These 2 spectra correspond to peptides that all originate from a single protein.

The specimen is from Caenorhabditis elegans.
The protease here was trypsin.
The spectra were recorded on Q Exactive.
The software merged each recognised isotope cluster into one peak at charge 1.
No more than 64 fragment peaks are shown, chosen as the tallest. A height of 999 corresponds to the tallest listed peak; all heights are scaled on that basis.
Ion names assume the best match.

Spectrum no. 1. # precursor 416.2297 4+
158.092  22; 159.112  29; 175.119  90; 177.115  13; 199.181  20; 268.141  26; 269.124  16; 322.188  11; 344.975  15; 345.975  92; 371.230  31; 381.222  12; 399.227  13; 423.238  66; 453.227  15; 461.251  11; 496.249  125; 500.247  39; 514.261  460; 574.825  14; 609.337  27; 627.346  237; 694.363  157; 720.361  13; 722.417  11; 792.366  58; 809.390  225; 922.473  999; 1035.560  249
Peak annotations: y(7) (922.473); b(4) (514.261); y(8) (1035.560); b(5) (627.346); y(6) (809.390); y(5) (694.363); b(4)-H2O (496.249); y(1) (175.119); y(3) (423.238); y(6)-NH3 (792.366); internal LDRN[Deamidated] (500.247); b(5)-H2O (609.337); b(2)-H2O (268.141); y(1)-NH3 (158.092); b(2)-NH3 (269.124); y(7)-NH3++ (453.227); y(9)++ (574.825); b(3)-H2O (381.222); b(6)-H2O (722.417); y(2) (322.188)
Top hit: ERIDLLLDRN[Deamidated]TFR (probable, 90%); or ERIDLLLDR[Deamidated]NTFR (outside chance, 10%)
The doubt is over which residue is modified.

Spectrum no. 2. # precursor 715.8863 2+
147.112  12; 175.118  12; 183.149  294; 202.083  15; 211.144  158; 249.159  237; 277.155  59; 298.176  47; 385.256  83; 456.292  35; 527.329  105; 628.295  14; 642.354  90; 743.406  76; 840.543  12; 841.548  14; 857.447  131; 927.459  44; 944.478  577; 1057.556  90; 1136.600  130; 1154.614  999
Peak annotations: y(11) (1154.614); y(9) (944.478); internal LP-CO (183.149); a(2) (249.159); internal LP (211.144); y(8) (857.447); y(11)-H2O (1136.600); y(5) (527.329); y(6) (642.354); y(10) (1057.556); y(3) (385.256); y(7) (743.406); b(2) (277.155); internal PLS (298.176); y(9)-NH3 (927.459); y(4) (456.292); internal SN (202.083); internal PLSNTD (628.295); y(1) (175.118)
Top hit: YLPLSNTDAAPIR (secure, 99%)

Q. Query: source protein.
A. Propionyl-CoA carboxylase beta chain, mitochondrial (pccb-1, Q20676).

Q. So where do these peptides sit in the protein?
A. ERIDLLLDRNTFR (66-78), YLPLSNTDAAPIR (273-285).

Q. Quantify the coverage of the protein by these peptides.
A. Covered residues: 26/536 (5%).